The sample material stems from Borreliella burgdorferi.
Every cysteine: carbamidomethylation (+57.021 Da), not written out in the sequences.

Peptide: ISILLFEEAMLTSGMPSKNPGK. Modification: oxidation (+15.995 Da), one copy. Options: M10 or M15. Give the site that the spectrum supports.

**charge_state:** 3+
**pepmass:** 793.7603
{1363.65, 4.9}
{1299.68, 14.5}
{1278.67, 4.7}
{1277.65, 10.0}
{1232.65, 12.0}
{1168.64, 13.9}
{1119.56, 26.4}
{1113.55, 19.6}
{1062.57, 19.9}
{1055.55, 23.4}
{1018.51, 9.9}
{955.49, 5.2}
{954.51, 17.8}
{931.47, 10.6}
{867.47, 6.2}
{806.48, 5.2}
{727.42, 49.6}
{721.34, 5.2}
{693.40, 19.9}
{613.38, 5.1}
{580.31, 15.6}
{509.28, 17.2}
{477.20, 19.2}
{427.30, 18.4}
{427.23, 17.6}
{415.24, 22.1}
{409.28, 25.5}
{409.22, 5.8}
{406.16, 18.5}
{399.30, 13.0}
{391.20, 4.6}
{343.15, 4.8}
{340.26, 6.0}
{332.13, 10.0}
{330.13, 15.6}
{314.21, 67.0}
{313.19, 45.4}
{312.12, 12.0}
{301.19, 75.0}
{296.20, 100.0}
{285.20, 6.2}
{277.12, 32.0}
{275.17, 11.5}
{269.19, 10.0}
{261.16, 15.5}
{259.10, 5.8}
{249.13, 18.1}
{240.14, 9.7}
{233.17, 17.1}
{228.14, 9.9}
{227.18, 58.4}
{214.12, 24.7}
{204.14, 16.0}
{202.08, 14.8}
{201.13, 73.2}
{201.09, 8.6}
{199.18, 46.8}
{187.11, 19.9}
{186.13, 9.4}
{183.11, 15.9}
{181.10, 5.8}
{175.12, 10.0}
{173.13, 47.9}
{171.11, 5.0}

M15 carries the modification: ISILLFEEAMLTSGM[+15.9949]PSKNPGK. y9+ at 931.47, y11+ at 1119.56 and y12+ at 1232.65 can be matched with the modification on M15, but not with it on M10.

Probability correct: 99%
Matched peaks: 204.14 = y2+, 301.19 = y3+, 415.24 = y4+, 727.42 = y7+, 931.47 = y9+, 1018.51 = y10+, 1119.56 = y11+, 1232.65 = y12+, 201.13 = b2+, 314.21 = b3+, 427.30 = b4+, 186.13 = y2-H2O+, 187.11 = y2-NH3+, 867.47 = y9-CH4SO+, 954.51 = y10-CH4SO+, 1055.55 = y11-CH4SO+, 1168.64 = y12-CH4SO+, 1299.68 = y13-CH4SO+, 183.11 = b2-H2O+, 296.20 = b3-H2O+, 409.28 = b4-H2O+, 173.13 = a2+, 399.30 = a4+, 199.18 = internal-IL-CO, 201.09 = internal-EA, 227.18 = internal-IL, 233.17 = internal-LF-CO, 249.13 = internal-FE-CO, 259.10 = internal-EE, 261.16 = internal-LF, 277.12 = internal-FE, 312.12 = internal-EEA-H2O, 313.19 = internal-PSK, 330.13 = internal-EEA, 332.13 = internal-EAM, 340.26 = internal-ILL, 406.16 = internal-FEE, 427.23 = internal-PSKN, 477.20 = internal-FEEA